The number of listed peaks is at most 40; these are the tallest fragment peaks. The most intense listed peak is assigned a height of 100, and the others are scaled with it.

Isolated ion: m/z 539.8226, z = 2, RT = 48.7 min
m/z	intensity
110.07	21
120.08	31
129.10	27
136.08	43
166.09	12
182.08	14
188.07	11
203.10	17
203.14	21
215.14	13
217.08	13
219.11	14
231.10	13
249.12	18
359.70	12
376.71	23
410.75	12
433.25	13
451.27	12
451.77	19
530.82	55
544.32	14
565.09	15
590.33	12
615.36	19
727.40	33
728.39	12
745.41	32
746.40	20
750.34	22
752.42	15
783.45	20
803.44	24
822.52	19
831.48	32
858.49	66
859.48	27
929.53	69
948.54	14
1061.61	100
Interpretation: QQHQKIIAL (prob. 60%); else QHQKQLLAL (prob. 25%)
More than one sequence is compatible with the scan.
Observed mass: 1077.631 Da
Peak annotations, assuming the first:
203.14: y2
822.52: y7
745.41: b6-H2O
746.40: b6-NH3
858.49: b7-H2O
859.48: b7-NH3
929.53: b8-H2O
530.82: prec-H2O++
110.07: immonium H

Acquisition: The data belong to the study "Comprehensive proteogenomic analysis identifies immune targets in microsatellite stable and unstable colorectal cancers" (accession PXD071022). The sample comes from Homo sapiens. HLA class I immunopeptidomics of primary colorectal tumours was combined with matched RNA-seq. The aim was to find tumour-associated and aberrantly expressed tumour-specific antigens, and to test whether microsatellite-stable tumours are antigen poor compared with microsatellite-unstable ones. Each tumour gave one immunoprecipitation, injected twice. Recorded for this sample: material: primary tumor tissue (colon); clinical group: colorectal signet ring cell carcinoma; extract: HLA class I peptides (W6/32 immunoprecipitation). The peptides were analyzed without enzymatic digestion. Spectra from Orbitrap Ascend.